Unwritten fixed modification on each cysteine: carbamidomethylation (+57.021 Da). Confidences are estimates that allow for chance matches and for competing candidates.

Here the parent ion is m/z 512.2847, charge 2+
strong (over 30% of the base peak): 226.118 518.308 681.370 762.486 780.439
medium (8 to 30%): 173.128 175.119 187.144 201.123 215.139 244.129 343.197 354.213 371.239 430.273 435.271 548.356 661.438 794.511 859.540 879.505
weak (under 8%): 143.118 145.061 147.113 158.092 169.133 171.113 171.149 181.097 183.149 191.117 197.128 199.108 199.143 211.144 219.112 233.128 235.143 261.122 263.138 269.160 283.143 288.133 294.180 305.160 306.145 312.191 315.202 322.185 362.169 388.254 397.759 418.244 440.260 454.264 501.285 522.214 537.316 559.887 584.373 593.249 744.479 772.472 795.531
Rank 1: [Carbamyl]-TVVYFPVR
Match confidence: 99%
PTMs: carbamylation on the N-terminus | Calculated mass: 1022.5549 Da | Bonds covered: 6 of 7 | From protein: Glutathione S-transferase P (GSTP1, P09211) | Location: 5-12 | Organism: Homo sapiens | Neutral mass: 1022.555 Da
Fragment ions: {"145.061": "b1+", "158.092": "y1-NH3+", "169.133": "int PV-CO", "171.149": "int VV-CO", "175.119": "y1+", "197.128": "int PV", "199.143": "int VV", "226.118": "b2-H2O+", "235.143": "int VY-CO", "244.129": "b2+", "263.138": "int VY", "315.202": "a3+", "343.197": "b3+", "354.213": "y3-NH3+", "371.239": "y3+", "440.260": "y7++", "501.285": "y4-NH3+", "518.308": "y4+", "681.370": "y5+", "780.439": "y6+", "879.505": "y7+"}

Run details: The sample under study is from Homo sapiens. Conditions of this sample: strain: NB4; material: cells; medium: RPMI-1640; method: label-free nanoLC-MS/MS, Q Exactive, Top10 HCD. Fragmentation technique: HCD.